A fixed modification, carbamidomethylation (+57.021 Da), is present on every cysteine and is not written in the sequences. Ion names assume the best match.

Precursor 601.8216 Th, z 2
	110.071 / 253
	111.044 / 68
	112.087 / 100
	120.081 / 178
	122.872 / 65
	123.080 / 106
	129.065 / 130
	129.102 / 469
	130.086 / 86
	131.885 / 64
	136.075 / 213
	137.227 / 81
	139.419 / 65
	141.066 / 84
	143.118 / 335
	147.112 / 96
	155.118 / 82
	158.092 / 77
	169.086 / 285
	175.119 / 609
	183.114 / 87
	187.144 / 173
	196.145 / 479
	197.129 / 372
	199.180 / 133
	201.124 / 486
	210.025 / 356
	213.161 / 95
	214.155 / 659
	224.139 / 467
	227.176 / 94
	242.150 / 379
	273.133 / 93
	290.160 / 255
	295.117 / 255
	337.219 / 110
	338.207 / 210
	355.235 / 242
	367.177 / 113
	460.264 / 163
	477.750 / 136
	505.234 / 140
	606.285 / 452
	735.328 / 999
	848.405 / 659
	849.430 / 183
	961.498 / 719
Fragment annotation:
175.119	y1 +R
505.234	y5
606.285	y6 +T
735.328	y7 +E
848.405	y8 +L
961.498	y9 +L
242.150	b2 +QL
355.235	b3 +L
158.092	y1-NH3
224.139	b2-H2O
337.219	b3-H2O
338.207	b3-NH3
214.155	a2
199.180	internal LL-CO
227.176	internal LL
112.087	immonium R-NH3
Sequence: QLLLETGGSER [0.99]
Calculated mass: 1201.6303 Da
Error: -1.3 ppm
Intensity explained: 51%
Order not fixed by the main ion series: Q1-L2, G7-E10

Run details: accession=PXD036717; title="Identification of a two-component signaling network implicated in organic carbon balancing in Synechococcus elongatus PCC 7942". Derived from Synechococcus elongatus PCC 7942 = FACHB-805. Sample details: strain: PCC 7942; material: cells; genotype: sucrose export strain (CscB-SPS); extract: streptavidin-enriched biotinylated proteins; comparison: ManS-APEX2 bait versus parent strain without fusion. Protein cleavage by trypsin. Data were collected on Q Exactive. Multiply charged fragments may be listed at their singly charged m/z, since the data were charge-deconvoluted.